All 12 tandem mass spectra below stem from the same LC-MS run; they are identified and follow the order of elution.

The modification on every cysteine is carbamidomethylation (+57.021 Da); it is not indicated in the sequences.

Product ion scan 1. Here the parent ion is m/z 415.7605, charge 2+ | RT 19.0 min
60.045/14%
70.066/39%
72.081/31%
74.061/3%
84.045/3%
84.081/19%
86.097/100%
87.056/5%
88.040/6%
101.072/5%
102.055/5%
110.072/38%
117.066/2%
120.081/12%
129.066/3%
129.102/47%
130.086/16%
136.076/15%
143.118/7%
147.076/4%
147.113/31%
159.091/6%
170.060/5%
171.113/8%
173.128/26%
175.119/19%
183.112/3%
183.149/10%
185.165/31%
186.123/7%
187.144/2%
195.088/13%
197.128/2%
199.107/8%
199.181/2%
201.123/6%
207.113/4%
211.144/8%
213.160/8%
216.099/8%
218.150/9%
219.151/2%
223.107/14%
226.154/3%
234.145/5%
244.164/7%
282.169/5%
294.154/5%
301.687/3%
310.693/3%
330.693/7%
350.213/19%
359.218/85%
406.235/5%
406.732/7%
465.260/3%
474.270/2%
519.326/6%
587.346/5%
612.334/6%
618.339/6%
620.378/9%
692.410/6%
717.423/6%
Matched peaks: y1 +K (147.113) | y2 +P (244.164) | y4 +FK (519.326) | y5 +T (620.378) | y5^2 (310.693) | y6 +P (717.423) | y6^2 (359.218) | b2 +LP (211.144) | b5 +TFK (587.346) | y1-H2O (129.102) | y1-NH3 (130.086) | y2-H2O (226.154) | y5-H2O^2 (301.687) | y6-H2O^2 (350.213) | a2 (183.149) | internal-PT-CO (171.113) | internal-PT (199.107) | internal-PTFK (474.270) | immonium P (70.066) | immonium T (74.061) | immonium K-NH3 (84.081) | immonium L/I (86.097) | immonium F (120.081)
Proposed sequence: LPTFKPK (0.95)

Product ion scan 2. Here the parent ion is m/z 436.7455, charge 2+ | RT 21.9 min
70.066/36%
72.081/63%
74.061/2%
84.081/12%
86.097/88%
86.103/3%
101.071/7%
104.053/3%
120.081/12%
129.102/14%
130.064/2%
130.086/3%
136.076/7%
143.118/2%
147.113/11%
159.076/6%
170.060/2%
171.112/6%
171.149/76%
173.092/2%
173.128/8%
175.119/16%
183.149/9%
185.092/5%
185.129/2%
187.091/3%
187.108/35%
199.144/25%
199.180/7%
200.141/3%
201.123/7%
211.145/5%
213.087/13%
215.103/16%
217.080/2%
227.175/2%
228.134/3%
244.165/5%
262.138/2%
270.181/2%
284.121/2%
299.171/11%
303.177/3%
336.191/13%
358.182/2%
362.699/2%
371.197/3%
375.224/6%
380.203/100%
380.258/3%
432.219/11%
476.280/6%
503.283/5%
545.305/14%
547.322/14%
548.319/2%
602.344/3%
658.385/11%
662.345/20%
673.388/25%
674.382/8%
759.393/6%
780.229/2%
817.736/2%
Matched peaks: y1 +R (175.119) | y4 +STI (476.280) | y5 +A (547.322) | y6 +D (662.345) | y7 +P (759.393) | y7^2 (380.203) | b2 +LP (211.145) | y7-H2O^2 (371.197) | a2 (183.149) | internal-PDA (284.121) | immonium P (70.066) | immonium T (74.061) | immonium L/I (86.097)
Proposed sequence: LPDASTIR (0.95)

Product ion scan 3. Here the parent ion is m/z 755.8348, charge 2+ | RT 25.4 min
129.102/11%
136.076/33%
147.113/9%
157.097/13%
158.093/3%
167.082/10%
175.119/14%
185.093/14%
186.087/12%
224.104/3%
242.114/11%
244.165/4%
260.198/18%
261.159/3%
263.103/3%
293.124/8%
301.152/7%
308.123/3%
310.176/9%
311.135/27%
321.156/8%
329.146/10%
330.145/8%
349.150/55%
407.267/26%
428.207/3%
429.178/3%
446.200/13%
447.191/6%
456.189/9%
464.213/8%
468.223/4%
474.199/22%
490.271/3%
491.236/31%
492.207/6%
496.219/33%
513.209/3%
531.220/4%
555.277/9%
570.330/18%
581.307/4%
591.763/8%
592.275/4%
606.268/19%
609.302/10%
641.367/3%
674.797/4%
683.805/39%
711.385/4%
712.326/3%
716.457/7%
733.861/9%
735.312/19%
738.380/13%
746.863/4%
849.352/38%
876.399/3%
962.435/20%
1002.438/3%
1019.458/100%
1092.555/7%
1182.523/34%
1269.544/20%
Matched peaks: y1 +R (175.119) | y4 +GCV (491.236) | y5 +D (606.268) | y6 +E (735.312) | y7 +N (849.352) | y8 +L (962.435) | y9 +G (1019.458) | y10 +Y (1182.523) | y10^2 (591.763) | y11 +S (1269.544) | y12^2 +P (683.805) | y13^2 +G (712.326) | b3 +SGP (242.114) | b4 +S (329.146) | b5 +Y (492.207) | y1-NH3 (158.093) | y9-NH3 (1002.438) | y12-H2O^2 (674.797) | b3-H2O (224.104) | b4-H2O (311.135) | b5-H2O (474.199) | b6-H2O (531.220) | a4 (301.152) | a5 (464.213) | internal-PS-CO (157.097) | internal-PS-H2O (167.082) | internal-PS (185.093) | internal-SYG (308.123) | immonium Y (136.076)
Proposed sequence: SGPSYGLNEDGCVR (0.99)

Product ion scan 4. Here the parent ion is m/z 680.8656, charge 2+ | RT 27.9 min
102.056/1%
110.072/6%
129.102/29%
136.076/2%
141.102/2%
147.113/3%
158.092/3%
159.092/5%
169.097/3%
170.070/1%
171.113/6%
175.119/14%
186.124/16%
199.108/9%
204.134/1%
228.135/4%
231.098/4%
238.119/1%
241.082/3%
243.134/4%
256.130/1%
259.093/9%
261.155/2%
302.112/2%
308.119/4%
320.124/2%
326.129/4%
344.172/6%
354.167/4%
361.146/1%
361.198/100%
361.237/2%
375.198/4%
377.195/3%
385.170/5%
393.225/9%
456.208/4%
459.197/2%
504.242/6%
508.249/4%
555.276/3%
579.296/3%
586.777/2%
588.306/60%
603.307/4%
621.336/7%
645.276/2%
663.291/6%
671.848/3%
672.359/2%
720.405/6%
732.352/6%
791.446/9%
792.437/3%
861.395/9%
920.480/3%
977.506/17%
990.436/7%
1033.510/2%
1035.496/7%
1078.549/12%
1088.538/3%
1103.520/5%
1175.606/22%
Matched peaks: y1 +R (175.119) | y3 +FA (393.225) | y4 +D (508.249) | y5 +I (621.336) | y6 +V (720.405) | y7 +A (791.446) | y8 +E (920.480) | y9 +G (977.506) | y10 +T (1078.549) | y11 +P (1175.606) | y11^2 (588.306) | b2 +GK (186.124) | y1-NH3 (158.092) | y11-H2O^2 (579.296) | b2-NH3 (169.097) | internal-PTG-H2O (238.119) | internal-PTG (256.130) | internal-PTGE (385.170) | internal-PTGEA (456.208) | internal-PTGEAV (555.276) | immonium E (102.056)
Proposed sequence: GKPTGEAVIDFAR (0.99)

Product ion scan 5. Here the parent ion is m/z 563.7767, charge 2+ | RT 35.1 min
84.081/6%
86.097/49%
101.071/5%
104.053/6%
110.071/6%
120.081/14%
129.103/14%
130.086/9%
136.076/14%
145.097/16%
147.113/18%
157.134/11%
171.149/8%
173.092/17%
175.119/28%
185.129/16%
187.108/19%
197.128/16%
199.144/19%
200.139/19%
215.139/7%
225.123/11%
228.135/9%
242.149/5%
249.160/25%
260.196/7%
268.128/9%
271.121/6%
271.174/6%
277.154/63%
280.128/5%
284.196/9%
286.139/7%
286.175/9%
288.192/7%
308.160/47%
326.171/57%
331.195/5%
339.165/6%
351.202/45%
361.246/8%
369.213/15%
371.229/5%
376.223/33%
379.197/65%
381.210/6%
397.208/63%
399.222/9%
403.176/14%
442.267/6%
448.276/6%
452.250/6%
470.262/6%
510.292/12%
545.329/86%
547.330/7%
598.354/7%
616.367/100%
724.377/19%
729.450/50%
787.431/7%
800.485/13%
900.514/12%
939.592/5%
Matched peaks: y1 +R (175.119) | y6 (724.377) | b3 +MRD (403.176) | b2-NH3 (271.121) | immonium M (104.053) | immonium F (120.081)
Proposed sequence: MRDPFSAFR (0.85)

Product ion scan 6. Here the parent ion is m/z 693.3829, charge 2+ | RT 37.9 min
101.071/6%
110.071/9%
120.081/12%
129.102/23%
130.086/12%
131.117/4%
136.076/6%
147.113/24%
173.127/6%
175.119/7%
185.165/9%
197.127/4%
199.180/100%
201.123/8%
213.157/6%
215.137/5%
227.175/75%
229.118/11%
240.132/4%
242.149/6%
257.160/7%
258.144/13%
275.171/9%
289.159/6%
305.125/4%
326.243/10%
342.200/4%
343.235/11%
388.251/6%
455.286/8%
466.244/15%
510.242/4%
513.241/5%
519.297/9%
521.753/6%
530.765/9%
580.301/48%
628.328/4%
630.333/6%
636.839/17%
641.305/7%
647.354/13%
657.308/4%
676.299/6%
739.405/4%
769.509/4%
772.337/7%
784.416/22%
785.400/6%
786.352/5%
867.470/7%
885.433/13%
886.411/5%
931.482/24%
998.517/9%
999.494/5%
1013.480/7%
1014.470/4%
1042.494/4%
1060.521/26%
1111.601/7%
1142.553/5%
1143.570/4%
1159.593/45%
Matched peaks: y1 +K (147.113) | y2 +Q (275.171) | y3 +L (388.251) | y4 +M (519.297) | y5 +Q (647.354) | y6 +H (784.416) | y7 +F (931.482) | y7^2 (466.244) | y8 +E (1060.521) | y8^2 (530.765) | y9 +V (1159.593) | y9^2 (580.301) | y10^2 +I (636.839) | b2 +II (227.175) | b3 +V (326.243) | b4 +E (455.286) | b6 +FH (739.405) | b7 +Q (867.470) | b8 +M (998.517) | b9 +L (1111.601) | y1-H2O (129.102) | y1-NH3 (130.086) | y2-H2O (257.160) | y2-NH3 (258.144) | y5-NH3 (630.333) | y10-NH3^2 (628.328) | a2 (199.180) | internal-VE-CO (201.123) | internal-VE (229.118) | internal-LQ (242.149) | internal-IVE (342.200) | internal-VEFH (513.241) | immonium Q (101.071) | immonium H (110.071) | immonium F (120.081)
Proposed sequence: IIVEFHQMLQK (0.99)

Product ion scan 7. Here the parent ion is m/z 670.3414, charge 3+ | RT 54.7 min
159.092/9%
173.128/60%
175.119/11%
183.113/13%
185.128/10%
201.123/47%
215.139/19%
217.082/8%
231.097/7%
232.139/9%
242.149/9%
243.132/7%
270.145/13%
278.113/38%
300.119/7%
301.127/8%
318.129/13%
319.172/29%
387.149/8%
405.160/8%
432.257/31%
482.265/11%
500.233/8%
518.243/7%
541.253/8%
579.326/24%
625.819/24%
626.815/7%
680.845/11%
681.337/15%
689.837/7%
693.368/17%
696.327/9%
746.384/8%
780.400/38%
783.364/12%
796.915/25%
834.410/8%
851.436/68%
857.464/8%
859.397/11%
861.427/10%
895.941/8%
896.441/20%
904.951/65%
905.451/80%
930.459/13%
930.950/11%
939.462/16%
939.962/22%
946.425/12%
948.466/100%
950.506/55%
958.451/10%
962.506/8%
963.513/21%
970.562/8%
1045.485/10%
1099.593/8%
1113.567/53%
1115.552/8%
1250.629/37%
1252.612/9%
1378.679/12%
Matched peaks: y1 +R (175.119) | y2 +G (232.139) | y3 +S (319.172) | y4 +L (432.257) | y5 +F (579.326) | y6 +N (693.368) | y7 +S (780.400) | y8 +A (851.436) | y9 +V (950.506) | y10 +Y (1113.567) | y11 +H (1250.629) | y11^2 (625.819) | y12 +Q (1378.679) | y13^2 +L (746.384) | y14^2 +T (796.915) | y15^2 +E (861.427) | y16^2 +S (904.951) | y17^2 +S (948.466) | b2 +IS (201.123) | b5 +SET (518.243) | b8 +LQH (896.441) | y8-NH3 (834.410) | y12-H2O^2 (680.845) | y12-NH3^2 (681.337) | y16-H2O^2 (895.941) | y17-H2O^2 (939.462) | y17-NH3^2 (939.962) | b2-H2O (183.113) | b3-H2O (270.145) | b5-H2O (500.233) | a2 (173.128) | internal-TL (215.139) | internal-SE (217.082) | internal-ET (231.097) | internal-LQ (242.149) | internal-SET-H2O (300.119) | internal-HY (301.127) | internal-SET (318.129) | internal-SSET (405.160) | y16^2+i (905.451)
Proposed sequence: ISSETLQHYVASNFLSGR (0.99)

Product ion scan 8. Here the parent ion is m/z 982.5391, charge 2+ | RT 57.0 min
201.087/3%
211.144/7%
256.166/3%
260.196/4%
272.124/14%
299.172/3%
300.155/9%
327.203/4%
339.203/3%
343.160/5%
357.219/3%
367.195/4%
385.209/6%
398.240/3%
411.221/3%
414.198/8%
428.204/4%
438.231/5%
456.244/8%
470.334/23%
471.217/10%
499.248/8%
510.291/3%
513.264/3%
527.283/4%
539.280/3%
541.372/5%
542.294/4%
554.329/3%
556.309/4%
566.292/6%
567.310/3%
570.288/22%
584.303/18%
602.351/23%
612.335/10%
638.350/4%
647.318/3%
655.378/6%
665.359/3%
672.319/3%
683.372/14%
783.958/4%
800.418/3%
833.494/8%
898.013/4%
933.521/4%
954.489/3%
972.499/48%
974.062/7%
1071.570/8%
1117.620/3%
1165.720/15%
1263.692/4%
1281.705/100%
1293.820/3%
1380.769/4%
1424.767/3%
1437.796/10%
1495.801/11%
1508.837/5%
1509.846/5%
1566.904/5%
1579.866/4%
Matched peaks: y6 (602.351) | y10 (972.499) | y11 +V (1071.570) | y13 +PI (1281.705) | y14 +V (1380.769) | y15 +G (1437.796) | y16 +A (1508.837) | y17 +A (1579.866) | b2 +EA (201.087) | b3 +A (272.124) | b4 +I (385.209) | b5 +A (456.244) | b6 +A (527.283) | b7 +G (584.303) | b8 +V (683.372) | y8-H2O (800.418) | y10-H2O (954.489) | y13-H2O (1263.692) | b4-H2O (367.195) | b5-H2O (438.231) | b7-H2O (566.292) | b8-H2O (665.359) | a7 (556.309) | a8 (655.378) | internal-PI (211.144) | internal-AAI (256.166) | internal-AAGV (299.172) | internal-AAIA (327.203) | y16+i (1509.846)
Proposed sequence: EAAIAAGVPIVPGTDGPVTTK (0.99)

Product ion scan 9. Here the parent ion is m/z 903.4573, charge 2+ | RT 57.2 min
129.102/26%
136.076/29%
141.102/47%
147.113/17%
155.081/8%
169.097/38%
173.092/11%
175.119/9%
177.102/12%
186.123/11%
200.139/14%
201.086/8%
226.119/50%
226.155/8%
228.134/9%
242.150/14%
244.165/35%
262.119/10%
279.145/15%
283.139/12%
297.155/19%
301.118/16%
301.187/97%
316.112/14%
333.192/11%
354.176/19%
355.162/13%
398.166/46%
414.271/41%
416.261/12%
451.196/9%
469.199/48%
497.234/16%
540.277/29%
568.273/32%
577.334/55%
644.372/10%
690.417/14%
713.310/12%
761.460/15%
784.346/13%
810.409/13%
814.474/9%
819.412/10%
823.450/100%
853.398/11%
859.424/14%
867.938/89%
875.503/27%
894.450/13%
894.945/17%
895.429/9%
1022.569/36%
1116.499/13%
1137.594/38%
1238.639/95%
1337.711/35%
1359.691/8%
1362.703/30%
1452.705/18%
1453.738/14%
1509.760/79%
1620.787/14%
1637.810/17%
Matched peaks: y1 +K (147.113) | y2 +P (244.165) | y3 +G (301.187) | y4 +I (414.271) | y5 +Y (577.334) | y6 +I (690.417) | y7 +A (761.460) | y8 +N (875.503) | y9 +F (1022.569) | y10 +D (1137.594) | y11 +T (1238.639) | y12 +V (1337.711) | y14 +GD (1509.760) | y15 +Q (1637.810) | y15^2 (819.412) | y16^2 +P (867.938) | b2 +AP (169.097) | b3 +Q (297.155) | b4 +G (354.176) | b5 +D (469.199) | b6 +V (568.273) | b8 +TD (784.346) | b11 +FNA (1116.499) | y1-H2O (129.102) | y2-H2O (226.155) | y15-NH3 (1620.787) | y15-H2O^2 (810.409) | y16-NH3^2 (859.424) | b3-H2O (279.145) | b5-H2O (451.196) | a2 (141.102) | a6 (540.277) | precursor-H2O^2 (894.450) | precursor-NH3^2 (894.945) | internal-GP (155.081) | internal-PQ (226.119) | internal-FN (262.119) | internal-PQG (283.139) | internal-PQGD (398.166) | internal-PQGDV (497.234) | immonium Y (136.076)
Proposed sequence: APQGDVTDFNAIYIGPK (0.99)

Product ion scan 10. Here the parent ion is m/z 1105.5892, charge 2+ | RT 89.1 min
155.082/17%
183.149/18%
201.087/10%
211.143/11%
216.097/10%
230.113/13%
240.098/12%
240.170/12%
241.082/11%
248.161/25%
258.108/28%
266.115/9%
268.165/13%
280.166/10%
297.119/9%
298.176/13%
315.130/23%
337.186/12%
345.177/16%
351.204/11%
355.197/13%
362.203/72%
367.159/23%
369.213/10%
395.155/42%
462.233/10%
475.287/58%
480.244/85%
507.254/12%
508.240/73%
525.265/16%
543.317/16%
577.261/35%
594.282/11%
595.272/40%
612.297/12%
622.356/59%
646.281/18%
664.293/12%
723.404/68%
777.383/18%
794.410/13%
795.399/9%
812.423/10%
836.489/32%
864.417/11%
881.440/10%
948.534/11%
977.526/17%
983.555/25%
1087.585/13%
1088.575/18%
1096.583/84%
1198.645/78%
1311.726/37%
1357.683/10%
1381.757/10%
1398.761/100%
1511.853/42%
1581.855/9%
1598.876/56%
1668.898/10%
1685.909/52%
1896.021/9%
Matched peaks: y2 +TK (248.161) | y3 +N (362.203) | y4 +L (475.287) | y5 +F (622.356) | y6 +T (723.404) | y7 +L (836.489) | y8 +F (983.555) | y10 +TN (1198.645) | y11 +L (1311.726) | y12 +S (1398.761) | y13 +L (1511.853) | y14 +S (1598.876) | y15 +S (1685.909) | y17^2 +PL (948.534) | b2 +QE (258.108) | b3 +G (315.130) | b5 +PL (525.265) | b6 +S (612.297) | y3-NH3 (345.177) | y14-NH3 (1581.855) | y15-NH3 (1668.898) | b2-H2O (240.098) | b2-NH3 (241.082) | b3-H2O (297.119) | b4-NH3 (395.155) | b5-H2O (507.254) | b5-NH3 (508.240) | b6-H2O (594.282) | b6-NH3 (595.272) | b8-H2O (794.410) | b9-H2O (881.440) | a2 (230.113) | precursor-H2O^2 (1096.583) | internal-GP (155.082) | internal-PL-CO (183.149) | internal-PL (211.143) | internal-TN (216.097) | internal-GPL (268.165) | internal-PLS-H2O (280.166) | internal-PLS (298.176) | internal-GPLS (355.197)
Proposed sequence: QEGPLSSLSLTNFLTFLNTK (0.99)

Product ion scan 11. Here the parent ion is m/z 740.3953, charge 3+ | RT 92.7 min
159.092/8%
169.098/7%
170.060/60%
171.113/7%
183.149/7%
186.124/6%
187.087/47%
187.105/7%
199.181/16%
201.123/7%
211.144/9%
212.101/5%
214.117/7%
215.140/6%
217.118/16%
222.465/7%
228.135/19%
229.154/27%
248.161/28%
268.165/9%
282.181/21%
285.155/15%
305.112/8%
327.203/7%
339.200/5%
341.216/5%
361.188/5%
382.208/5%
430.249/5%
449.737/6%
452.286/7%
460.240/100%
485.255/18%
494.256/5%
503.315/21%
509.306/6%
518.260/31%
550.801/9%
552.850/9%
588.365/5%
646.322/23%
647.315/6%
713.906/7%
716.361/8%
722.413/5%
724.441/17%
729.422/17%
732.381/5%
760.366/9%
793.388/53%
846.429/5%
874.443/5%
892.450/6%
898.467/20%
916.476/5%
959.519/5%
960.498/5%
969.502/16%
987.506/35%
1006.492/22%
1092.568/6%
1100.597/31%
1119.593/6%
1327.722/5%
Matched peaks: y2 +TK (248.161) | y4 +PD (460.240) | y5 +W (646.322) | y6 +F (793.388) | y7 +V (892.450) | y8 +N (1006.492) | y9 +I (1119.593) | b2 +IP (211.144) | b7 (716.361) | b9 +LS (916.476) | b10 +A (987.506) | b11 +L (1100.597) | b13 +IN (1327.722) | y7-H2O (874.443) | b9-H2O (898.467) | b10-H2O (969.502) | a2 (183.149) | a10 (959.519) | internal-GL (171.113) | internal-NV-CO (186.124) | internal-LS (201.123) | internal-NV (214.117) | internal-IN (228.135) | internal-INV (327.203) | internal-LIN (341.216) | internal-NVF (361.188) | immonium W (159.092)
Proposed sequence: IPYVGEGLSALINVFWPDTK (0.99)

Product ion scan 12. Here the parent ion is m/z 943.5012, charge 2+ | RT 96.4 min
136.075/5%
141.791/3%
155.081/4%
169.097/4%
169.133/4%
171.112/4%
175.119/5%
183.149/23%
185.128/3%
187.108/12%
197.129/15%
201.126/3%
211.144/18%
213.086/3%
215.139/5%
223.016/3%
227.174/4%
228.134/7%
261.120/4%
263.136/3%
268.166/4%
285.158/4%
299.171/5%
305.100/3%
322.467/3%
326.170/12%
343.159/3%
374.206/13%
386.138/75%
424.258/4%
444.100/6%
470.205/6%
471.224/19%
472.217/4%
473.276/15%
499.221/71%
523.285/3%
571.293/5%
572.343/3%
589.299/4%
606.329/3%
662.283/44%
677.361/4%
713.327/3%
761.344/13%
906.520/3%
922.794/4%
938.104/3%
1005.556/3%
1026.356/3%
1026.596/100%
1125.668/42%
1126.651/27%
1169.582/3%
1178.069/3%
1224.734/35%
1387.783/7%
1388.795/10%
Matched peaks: y1 +R (175.119) | y4 +GQL (473.276) | y9 (1026.596) | y10 +V (1125.668) | y11 +V (1224.734) | y12 +Y (1387.783) | b3 +(ac)-MDP (386.138) | b4 +L (499.221) | b5 +Y (662.283) | b6 +V (761.344) | a4 (471.224) | internal-VP-CO (169.133) | internal-LG (171.112) | internal-PL-CO (183.149) | internal-VP (197.129) | internal-PL (211.144) | internal-DP (213.086) | internal-TI (215.139) | internal-IL (227.174) | internal-YV (263.136) | internal-LGQ (299.171) | internal-DPL (326.170) | internal-PLY (374.206) | internal-PLYVV (572.343) | immonium Y (136.075) | y12+i (1388.795)
Proposed sequence: (ac)-MDPLYVVPETILGQLR (0.90)

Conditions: Organism: Psylliodes chrysocephalus. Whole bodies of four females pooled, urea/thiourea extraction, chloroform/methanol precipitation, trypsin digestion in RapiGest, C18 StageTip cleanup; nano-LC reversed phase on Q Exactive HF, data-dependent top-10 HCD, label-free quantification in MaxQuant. The sample was digested using trypsin. The method of fragmentation was HCD.